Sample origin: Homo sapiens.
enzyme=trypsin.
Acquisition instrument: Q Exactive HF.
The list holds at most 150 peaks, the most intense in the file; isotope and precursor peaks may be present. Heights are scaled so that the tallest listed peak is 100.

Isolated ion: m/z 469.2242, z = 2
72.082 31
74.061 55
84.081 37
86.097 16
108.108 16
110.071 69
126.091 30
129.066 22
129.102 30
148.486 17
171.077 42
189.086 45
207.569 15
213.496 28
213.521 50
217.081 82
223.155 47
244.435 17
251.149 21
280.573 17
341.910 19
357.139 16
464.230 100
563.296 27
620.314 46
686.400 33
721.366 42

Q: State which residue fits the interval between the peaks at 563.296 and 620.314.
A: Gap 57.018: glycine (G), residue mass 57.021.

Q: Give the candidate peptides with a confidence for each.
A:
- TDTGVGMTR (prob. 99%)

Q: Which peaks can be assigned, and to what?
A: 72.082 is imm. V, 74.061 is a1, 189.086 is a2, 217.081 is b2, 357.139 is b4-H2O, 464.230 is y4, 563.296 is y5, 620.314 is y6, 721.366 is y7

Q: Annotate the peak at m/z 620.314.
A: Assignment for m/z 620.314: y6, i.e. the last 6 residues (GVGMTR), charge 1+.

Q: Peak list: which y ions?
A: y4, y5, y6 and y7.

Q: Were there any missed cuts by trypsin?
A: Missed cleavages: none.

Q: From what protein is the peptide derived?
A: Endoplasmin (HSP90B1, P14625), residues 148 to 156.